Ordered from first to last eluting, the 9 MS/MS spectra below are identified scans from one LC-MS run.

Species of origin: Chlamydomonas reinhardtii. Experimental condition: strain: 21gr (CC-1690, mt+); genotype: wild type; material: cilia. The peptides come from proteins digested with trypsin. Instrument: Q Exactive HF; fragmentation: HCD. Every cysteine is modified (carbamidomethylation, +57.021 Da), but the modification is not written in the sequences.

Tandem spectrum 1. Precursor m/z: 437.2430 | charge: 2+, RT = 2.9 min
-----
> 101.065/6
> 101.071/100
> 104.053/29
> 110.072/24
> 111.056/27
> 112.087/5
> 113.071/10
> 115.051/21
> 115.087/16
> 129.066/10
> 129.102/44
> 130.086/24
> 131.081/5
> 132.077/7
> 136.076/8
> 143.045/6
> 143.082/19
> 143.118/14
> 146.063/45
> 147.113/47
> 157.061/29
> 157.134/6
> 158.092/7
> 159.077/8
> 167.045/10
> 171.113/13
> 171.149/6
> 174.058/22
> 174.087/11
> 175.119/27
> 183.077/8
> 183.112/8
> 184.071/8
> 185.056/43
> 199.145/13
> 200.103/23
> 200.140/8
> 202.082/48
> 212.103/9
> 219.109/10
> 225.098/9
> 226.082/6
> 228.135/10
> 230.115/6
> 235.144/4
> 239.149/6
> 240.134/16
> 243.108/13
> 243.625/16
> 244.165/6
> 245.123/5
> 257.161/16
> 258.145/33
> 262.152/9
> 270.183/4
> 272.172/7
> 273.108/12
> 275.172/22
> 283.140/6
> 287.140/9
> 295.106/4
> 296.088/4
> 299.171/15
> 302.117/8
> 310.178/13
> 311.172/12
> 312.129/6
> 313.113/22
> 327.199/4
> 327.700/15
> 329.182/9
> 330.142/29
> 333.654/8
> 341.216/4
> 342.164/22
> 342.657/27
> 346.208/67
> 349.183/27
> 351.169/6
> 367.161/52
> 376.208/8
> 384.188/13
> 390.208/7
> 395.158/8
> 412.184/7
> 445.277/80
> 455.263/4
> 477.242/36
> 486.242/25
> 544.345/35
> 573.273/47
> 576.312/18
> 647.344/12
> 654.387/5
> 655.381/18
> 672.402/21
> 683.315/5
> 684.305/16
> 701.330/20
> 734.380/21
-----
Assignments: 147.113 -> y1, 275.172 -> y2, 346.208 -> y3, 445.277 -> y4, 544.345 -> y5, 672.402 -> y6, 202.082 -> b2, 330.142 -> b3, 129.102 -> y1-H2O, 130.086 -> y1-NH3, 257.161 -> y2-H2O, 258.145 -> y2-NH3, 329.182 -> y3-NH3, 655.381 -> y6-NH3, 184.071 -> b2-H2O, 185.056 -> b2-NH3, 312.129 -> b3-H2O, 313.113 -> b3-NH3, 412.184 -> b4-NH3, 174.087 -> a2, 270.183 -> int(VVA), 299.171 -> int(VAQ), 101.071 -> immonium Q
Match: SNQVVAQK - 99%
Formula: C36H64N12O13
Observed mass: 872.471 Da

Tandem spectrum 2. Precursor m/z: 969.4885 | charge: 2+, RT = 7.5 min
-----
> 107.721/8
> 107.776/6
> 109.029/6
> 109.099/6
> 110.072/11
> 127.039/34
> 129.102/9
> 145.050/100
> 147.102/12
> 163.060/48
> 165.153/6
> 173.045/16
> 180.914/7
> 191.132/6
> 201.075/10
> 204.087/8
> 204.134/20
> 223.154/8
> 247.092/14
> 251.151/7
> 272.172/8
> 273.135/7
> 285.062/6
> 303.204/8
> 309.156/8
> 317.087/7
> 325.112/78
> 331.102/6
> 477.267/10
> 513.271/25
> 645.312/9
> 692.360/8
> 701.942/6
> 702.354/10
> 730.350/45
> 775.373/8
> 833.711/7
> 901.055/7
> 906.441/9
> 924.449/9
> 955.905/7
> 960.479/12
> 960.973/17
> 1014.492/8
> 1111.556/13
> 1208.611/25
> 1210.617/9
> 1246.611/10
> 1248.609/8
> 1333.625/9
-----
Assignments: 204.134 -> y2, 303.204 -> y3, 477.267 -> y5, 692.360 -> y7, 1111.556 -> y11, 1208.611 -> y12, 730.350 -> b8, 924.449 -> b10, 1246.611 -> b13, 1333.625 -> b14, 129.102 -> y1-H2O, 906.441 -> b10-H2O, 702.354 -> a8, 960.479 -> p-H2O²⁺, 960.973 -> p-NH3²⁺
Match: RPSGSGSTPPPPQSQSSVGK - 90%
Formula: C80H132N26O30
Observed mass: 1936.962 Da

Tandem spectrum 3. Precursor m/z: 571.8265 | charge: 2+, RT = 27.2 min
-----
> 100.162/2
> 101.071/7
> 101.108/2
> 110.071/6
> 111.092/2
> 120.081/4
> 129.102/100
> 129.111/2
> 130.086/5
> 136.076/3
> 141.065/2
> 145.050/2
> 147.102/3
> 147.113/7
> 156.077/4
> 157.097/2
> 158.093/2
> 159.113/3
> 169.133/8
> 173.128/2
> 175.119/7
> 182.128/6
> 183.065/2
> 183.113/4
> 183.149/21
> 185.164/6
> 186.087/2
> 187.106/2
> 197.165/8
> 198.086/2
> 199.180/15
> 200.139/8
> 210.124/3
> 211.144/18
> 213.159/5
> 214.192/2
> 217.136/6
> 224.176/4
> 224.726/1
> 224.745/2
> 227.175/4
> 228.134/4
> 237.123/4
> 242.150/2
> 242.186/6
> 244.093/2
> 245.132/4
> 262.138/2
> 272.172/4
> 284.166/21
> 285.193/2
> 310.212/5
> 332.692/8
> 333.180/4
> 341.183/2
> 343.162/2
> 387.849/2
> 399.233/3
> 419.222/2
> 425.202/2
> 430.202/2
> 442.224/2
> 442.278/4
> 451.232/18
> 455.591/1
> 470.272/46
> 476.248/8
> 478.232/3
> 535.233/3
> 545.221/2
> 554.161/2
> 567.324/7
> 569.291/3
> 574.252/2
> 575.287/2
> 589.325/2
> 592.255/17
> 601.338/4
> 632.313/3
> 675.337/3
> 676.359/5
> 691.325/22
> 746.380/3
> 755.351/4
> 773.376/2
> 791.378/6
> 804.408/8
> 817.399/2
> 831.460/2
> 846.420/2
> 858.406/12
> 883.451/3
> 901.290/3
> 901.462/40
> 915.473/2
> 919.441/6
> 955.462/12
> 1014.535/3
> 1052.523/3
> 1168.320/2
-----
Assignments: 147.113 -> y1, 262.138 -> y2, 333.180 -> y3, 535.233 -> y5, 592.255 -> y6, 691.325 -> y7, 804.408 -> y8, 901.462 -> y9, 451.232 -> y9²⁺, 1014.535 -> y10, 242.186 -> b2, 129.102 -> y1-H2O, 130.086 -> y1-NH3, 574.252 -> y6-H2O, 883.451 -> y9-H2O, 442.224 -> y9-H2O²⁺, 224.176 -> b2-H2O, 101.108 -> a1, 214.192 -> a2, 310.212 -> int(PLV), 569.291 -> int(PLVGSD)
Match: KIPLVGSDADK - 99%
Formula: C50H87N13O17
Observed mass: 1141.638 Da

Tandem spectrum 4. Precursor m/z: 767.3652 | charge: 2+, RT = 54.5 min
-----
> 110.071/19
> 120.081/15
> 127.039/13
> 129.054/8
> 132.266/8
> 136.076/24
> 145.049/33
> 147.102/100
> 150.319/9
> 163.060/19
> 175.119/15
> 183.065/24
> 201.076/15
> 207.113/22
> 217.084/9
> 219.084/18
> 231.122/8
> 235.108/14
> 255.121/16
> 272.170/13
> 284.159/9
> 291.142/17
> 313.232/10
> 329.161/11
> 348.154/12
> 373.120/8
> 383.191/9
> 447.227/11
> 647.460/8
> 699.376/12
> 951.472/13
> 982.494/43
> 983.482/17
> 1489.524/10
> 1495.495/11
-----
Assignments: 175.119 -> y1, 272.170 -> y2, 699.376 -> y7, 982.494 -> y10, 235.108 -> b2, 207.113 -> a2, 136.076 -> immonium Y
Match: AYTDTPADGDAALPR - 90%
Formula: C65H100N18O25
Observed mass: 1532.716 Da

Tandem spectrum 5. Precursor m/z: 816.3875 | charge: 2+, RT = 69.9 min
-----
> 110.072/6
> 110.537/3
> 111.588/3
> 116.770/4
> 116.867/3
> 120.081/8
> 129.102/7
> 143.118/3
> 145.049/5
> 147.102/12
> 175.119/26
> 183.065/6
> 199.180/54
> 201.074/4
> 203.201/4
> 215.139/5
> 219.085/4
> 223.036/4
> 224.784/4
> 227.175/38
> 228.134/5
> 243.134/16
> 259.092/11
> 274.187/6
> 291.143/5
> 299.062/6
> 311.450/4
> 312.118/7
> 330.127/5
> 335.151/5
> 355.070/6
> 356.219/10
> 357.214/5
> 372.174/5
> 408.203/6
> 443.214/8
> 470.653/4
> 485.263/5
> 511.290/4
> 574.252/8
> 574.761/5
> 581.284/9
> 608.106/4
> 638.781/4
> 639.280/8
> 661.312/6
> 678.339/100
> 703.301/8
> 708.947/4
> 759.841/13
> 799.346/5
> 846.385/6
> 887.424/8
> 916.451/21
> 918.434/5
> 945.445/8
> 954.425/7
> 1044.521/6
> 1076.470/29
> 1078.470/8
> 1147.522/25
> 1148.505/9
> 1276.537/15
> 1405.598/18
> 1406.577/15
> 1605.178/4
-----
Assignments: 175.119 -> y1, 274.187 -> y2, 581.284 -> y4, 678.339 -> y5, 408.203 -> y6²⁺, 916.451 -> y7, 1076.470 -> y8, 1147.522 -> y9, 574.252 -> y9²⁺, 1276.537 -> y10, 638.781 -> y10²⁺, 1405.598 -> y11, 703.301 -> y11²⁺, 759.841 -> y12²⁺, 227.175 -> b2, 356.219 -> b3, 485.263 -> b4, 954.425 -> b8, 661.312 -> y5-NH3, 199.180 -> a2, 215.139 -> int(LE-CO), 243.134 -> int(LE), 259.092 -> int(EE), 312.118 -> int(EEA-H2O), 330.127 -> int(EEA), 372.174 -> int(LEE), 443.214 -> int(LEEA), 110.072 -> immonium H, 120.081 -> immonium F
Match: ILEEACTHPFCVR - 99%
Formula: C70H110N20O21S2
Observed mass: 1630.760 Da

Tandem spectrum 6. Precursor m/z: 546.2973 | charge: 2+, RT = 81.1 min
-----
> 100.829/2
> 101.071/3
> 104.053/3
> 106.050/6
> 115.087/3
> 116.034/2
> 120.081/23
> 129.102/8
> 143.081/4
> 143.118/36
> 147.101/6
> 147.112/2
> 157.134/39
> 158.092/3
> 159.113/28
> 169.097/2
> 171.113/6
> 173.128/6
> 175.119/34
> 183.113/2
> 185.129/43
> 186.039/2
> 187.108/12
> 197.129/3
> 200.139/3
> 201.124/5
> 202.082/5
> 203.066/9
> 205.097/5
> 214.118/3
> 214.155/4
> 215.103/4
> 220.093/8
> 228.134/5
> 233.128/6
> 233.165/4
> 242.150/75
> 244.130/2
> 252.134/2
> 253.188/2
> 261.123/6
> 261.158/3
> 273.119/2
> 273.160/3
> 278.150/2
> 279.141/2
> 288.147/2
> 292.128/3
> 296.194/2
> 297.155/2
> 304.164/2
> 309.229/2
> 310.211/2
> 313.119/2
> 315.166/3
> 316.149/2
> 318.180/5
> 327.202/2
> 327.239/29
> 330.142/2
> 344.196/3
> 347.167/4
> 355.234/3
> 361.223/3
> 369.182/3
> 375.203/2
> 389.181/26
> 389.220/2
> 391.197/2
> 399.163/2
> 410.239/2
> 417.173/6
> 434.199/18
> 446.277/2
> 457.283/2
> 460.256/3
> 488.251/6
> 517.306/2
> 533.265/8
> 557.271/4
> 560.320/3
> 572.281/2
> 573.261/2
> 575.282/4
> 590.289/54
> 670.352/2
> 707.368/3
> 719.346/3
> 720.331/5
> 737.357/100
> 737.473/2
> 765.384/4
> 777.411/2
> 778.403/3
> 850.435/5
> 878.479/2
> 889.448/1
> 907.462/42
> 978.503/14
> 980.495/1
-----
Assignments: 175.119 -> y1, 347.167 -> y3, 434.199 -> y4, 533.265 -> y5, 590.289 -> y6, 737.357 -> y7, 369.182 -> y7²⁺, 850.435 -> y8, 907.462 -> y9, 978.503 -> y10, 185.129 -> b2, 242.150 -> b3, 355.234 -> b4, 158.092 -> y1-NH3, 273.119 -> y2-NH3, 330.142 -> y3-NH3, 417.173 -> y4-NH3, 572.281 -> y6-H2O, 573.261 -> y6-NH3, 719.346 -> y7-H2O, 720.331 -> y7-NH3, 889.448 -> y9-H2O, 157.134 -> a2, 214.155 -> a3, 327.239 -> a4, 143.118 -> int(GI-CO), 159.113 -> int(VS-CO), 169.097 -> int(VS-H2O), 171.113 -> int(GI), 187.108 -> int(VS), 205.097 -> int(FG), 233.165 -> int(IF-CO), 244.130 -> int(GVS), 261.158 -> int(IF), 304.164 -> int(FGV), 318.180 -> int(GIF), 375.203 -> int(GIFG), 389.220 -> int(AGIF), 391.197 -> int(FGVS), 120.081 -> immonium F
Match: LAGIFGVSGDR - 99%
Formula: C48H78N14O15
Observed mass: 1090.580 Da

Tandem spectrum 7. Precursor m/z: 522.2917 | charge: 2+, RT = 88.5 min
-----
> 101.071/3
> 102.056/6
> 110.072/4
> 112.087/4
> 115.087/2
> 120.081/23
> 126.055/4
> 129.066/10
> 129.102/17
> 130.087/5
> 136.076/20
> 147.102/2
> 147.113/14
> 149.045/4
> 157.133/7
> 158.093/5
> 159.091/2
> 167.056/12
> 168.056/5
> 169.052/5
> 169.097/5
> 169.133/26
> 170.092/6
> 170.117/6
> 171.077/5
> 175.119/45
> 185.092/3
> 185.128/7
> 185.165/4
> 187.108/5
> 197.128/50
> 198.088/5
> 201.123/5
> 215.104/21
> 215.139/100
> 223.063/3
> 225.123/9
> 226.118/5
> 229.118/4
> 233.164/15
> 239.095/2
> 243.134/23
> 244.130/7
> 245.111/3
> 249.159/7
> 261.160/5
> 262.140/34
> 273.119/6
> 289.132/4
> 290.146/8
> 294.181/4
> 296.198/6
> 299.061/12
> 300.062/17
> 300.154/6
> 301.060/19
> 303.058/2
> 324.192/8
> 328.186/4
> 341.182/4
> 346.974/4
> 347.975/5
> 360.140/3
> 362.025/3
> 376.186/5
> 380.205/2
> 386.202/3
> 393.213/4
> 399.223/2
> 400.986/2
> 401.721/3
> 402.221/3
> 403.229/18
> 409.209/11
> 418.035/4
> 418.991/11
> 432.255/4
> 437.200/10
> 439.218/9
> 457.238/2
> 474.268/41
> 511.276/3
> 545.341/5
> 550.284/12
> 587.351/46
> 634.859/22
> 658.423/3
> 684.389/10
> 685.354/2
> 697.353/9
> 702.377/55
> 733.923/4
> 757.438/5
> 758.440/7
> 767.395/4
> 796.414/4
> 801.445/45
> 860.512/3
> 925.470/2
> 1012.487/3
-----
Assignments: 175.119 -> y1, 290.146 -> y2, 403.229 -> y3, 474.268 -> y4, 587.351 -> y5, 294.181 -> y5²⁺, 702.377 -> y6, 801.445 -> y7, 243.134 -> b2, 158.093 -> y1-NH3, 273.119 -> y2-NH3, 386.202 -> y3-NH3, 685.354 -> y6-NH3, 225.123 -> b2-H2O, 324.192 -> b3-H2O, 439.218 -> b4-H2O, 102.056 -> a1, 215.139 -> a2, 157.133 -> int(LA-CO), 185.128 -> int(LA), 187.108 -> int(VD-CO), 201.123 -> int(DL-CO), 215.104 -> int(VD), 229.118 -> int(DL), 300.154 -> int(DLA), 328.186 -> int(IVD), 399.223 -> int(VDLA), 112.087 -> immonium R-NH3
Match: EIVDLALDR - 99%
Formula: C45H78N12O16
Observed mass: 1042.569 Da

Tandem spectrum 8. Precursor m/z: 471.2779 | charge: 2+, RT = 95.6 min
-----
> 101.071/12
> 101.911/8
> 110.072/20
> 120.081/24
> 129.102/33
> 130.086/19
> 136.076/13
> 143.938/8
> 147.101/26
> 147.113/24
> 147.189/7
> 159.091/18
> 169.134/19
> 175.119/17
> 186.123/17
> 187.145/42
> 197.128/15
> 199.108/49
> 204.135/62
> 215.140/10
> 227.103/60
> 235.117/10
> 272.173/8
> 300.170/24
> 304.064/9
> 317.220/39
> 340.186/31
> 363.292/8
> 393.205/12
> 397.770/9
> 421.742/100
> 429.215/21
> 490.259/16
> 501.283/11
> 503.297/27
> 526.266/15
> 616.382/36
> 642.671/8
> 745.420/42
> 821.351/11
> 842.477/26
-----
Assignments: 147.113 -> y1, 204.135 -> y2, 317.220 -> y3, 503.297 -> y4, 616.382 -> y5, 745.420 -> y6, 842.477 -> y7, 421.742 -> y7²⁺, 197.128 -> b2, 129.102 -> y1-H2O, 130.086 -> y1-NH3, 186.123 -> y2-H2O, 169.134 -> a2, 199.108 -> int(PE-CO), 227.103 -> int(PE), 300.170 -> int(LW), 340.186 -> int(PEL), 429.215 -> int(ELW), 526.266 -> int(PELW), 159.091 -> immonium W
Match: VPELWLGK - 99%
Formula: C46H72N10O11
Observed mass: 940.541 Da

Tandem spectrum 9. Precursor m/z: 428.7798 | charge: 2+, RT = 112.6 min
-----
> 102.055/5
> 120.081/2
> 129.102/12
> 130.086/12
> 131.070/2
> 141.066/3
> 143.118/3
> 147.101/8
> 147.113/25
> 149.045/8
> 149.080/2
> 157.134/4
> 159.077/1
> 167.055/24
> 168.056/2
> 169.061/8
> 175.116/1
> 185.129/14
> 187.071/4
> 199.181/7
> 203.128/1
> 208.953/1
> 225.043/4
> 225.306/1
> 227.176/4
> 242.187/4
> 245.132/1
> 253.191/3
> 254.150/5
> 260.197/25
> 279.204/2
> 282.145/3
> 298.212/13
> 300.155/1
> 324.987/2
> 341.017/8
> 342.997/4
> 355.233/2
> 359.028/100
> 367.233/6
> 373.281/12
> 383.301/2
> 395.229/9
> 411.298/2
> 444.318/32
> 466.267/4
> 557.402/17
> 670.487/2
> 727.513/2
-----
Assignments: 147.113 -> y1, 260.197 -> y2, 373.281 -> y3, 444.318 -> y4, 557.402 -> y5, 279.204 -> y5²⁺, 670.487 -> y6, 727.513 -> y7, 187.071 -> b2, 300.155 -> b3, 129.102 -> y1-H2O, 130.086 -> y1-NH3, 242.187 -> y2-H2O, 169.061 -> b2-H2O, 282.145 -> b3-H2O, 395.229 -> b4-H2O, 466.267 -> b5-H2O, 102.055 -> a1, 159.077 -> a2, 298.212 -> int(LLA), 355.233 -> int(GLLA), 411.298 -> int(LLAL)
Match: EGLLALLK - 99%
Formula: C40H73N9O11
Observed mass: 855.545 Da